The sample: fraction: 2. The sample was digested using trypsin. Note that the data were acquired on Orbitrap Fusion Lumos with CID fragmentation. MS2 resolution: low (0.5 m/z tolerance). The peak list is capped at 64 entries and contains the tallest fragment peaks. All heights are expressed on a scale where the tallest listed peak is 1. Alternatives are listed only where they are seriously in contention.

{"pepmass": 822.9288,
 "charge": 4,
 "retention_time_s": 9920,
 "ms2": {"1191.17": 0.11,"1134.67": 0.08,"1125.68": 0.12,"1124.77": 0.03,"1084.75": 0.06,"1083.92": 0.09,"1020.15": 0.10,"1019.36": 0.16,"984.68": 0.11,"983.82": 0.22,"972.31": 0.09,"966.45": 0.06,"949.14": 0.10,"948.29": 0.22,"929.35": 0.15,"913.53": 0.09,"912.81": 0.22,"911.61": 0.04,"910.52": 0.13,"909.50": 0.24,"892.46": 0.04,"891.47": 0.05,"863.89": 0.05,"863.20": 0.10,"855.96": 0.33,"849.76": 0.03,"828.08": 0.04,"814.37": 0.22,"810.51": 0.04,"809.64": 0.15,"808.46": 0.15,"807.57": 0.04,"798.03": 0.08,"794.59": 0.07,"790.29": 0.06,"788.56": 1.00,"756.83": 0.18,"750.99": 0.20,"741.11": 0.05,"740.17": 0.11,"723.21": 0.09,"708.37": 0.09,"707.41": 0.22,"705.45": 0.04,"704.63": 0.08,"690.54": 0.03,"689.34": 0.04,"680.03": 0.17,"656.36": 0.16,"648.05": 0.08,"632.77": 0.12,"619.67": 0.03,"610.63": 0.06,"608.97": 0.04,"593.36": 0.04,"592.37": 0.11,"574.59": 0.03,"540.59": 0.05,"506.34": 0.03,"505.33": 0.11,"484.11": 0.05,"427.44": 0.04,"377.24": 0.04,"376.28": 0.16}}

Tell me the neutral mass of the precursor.
3287.686 Da. Working: subtract the proton mass 1.00728 from the m/z, then multiply by 4.

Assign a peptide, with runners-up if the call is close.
{"[TMT6plex]-DLEEHIISAGLADMVAAAETITTDSEK[TMT6plex]": "99%"}

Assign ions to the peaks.
mz,ion
376.28,y1
505.33,y2
592.37,y3
707.41,y4
808.46,y5
909.50,y6
966.45,b6
648.05,b10^2
704.63,b11^2
740.17,b12^2
863.20,b14^2
912.81,b15^2
948.29,b16^2
983.82,b17^2
1019.36,b18^2
689.34,y4-H2O
891.47,y6-H2O
788.56,b13-H2O^2
377.24,y1 iso1
506.34,y2 iso1
593.36,y3 iso1
708.37,y4 iso1
910.52,y6 iso1

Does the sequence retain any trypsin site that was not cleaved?
The peptide contains none.

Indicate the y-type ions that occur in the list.
y1, y2, y3, y4, y5 and y6.